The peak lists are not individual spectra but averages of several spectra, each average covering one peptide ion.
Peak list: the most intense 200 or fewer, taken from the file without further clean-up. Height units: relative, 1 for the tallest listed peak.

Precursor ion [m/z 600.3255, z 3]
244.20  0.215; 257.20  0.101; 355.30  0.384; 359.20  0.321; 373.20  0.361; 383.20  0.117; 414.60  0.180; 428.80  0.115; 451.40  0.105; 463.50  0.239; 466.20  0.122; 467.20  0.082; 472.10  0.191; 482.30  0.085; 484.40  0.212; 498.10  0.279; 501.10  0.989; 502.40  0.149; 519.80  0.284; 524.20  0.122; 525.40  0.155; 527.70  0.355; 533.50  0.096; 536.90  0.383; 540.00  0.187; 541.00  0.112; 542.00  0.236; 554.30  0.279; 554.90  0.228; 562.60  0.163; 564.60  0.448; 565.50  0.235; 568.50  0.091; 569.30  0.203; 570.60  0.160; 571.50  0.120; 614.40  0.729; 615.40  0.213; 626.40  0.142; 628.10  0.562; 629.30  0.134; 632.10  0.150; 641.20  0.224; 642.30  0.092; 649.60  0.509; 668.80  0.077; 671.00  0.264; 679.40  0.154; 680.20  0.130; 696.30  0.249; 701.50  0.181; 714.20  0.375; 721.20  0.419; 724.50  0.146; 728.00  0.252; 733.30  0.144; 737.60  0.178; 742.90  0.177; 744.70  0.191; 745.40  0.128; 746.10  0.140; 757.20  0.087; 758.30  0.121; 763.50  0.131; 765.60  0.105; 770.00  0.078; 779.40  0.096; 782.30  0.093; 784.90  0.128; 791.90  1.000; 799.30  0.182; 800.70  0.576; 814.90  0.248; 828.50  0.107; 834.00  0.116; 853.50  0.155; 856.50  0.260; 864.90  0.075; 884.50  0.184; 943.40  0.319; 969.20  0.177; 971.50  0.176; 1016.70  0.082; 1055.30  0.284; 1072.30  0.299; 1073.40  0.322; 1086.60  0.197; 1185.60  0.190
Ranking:
1. VVC(+57.02)IGVDIDTLLQEPK, very high, 99%
Modifications: carbamidomethylation on C3
Chemical formula: C79H135N19O26S
Theoretical neutral mass: 1797.9546 Da
Share of listed intensity explained: 37%
Protein: Alanine--tRNA ligase (ala1, O13914)
Residues the ladder does not order: I4-V6, D7-I8, P15-K16
Assigned peaks: y2 (244.20); y3 (373.20); y4 (501.10); y5 (614.40); y7 (828.50); y8 (943.40); y13^2+ (721.20); y14^2+ (800.70); b3 (359.20); b6 (628.10); b8 (856.50); b8^2+ (428.80); b9 (971.50); b10^2+ (536.90); b11 (1185.60); b12^2+ (649.60); b13^2+ (714.20); b10-H2O^2+ (527.70); b4 or y8^2+ (472.10); y5 isotope (615.40)

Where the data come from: Material from Schizosaccharomyces pombe was analysed. Fragmentation: CID. Fragment tolerance: 0.5 m/z.